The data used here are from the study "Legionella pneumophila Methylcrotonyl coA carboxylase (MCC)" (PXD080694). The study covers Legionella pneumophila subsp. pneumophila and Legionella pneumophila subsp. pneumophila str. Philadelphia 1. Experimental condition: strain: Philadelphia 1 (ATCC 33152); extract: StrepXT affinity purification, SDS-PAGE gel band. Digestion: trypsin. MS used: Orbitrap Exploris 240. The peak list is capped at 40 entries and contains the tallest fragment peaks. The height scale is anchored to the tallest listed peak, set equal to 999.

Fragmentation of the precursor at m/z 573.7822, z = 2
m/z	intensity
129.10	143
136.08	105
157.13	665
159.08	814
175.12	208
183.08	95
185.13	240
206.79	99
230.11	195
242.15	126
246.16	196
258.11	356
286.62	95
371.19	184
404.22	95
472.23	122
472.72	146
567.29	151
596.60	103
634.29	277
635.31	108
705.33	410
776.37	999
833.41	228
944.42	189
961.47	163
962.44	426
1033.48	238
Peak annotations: y1 = 175.12; y2 = 246.16; y5 = 634.29; y6 = 705.33; y7 = 776.37; y8 = 962.44; y9 = 1033.48; b2 = 185.13; b3 = 371.19; y8-H2O = 944.42; y8-H2O^2+ = 472.72; a2 = 157.13; internal AE[Carbamidomethyl]-CO = 230.11; internal AE[Carbamidomethyl] = 258.11
Peptide: LAE[Carbamidomethyl]AAC[Carbamidomethyl]EVAR
Probability: 0.90
Mods: carbamidomethylation on E3 and carbamidomethylation on C6 | Chemical formula: C46H79N15O17S | Calculated monoisotopic mass: 1145.5499 Da | From protein: Biotin carboxylase (lpg1829, Q5ZUG9) | Protein positions: 278-287 | Order not shown by the fragments: C6-V8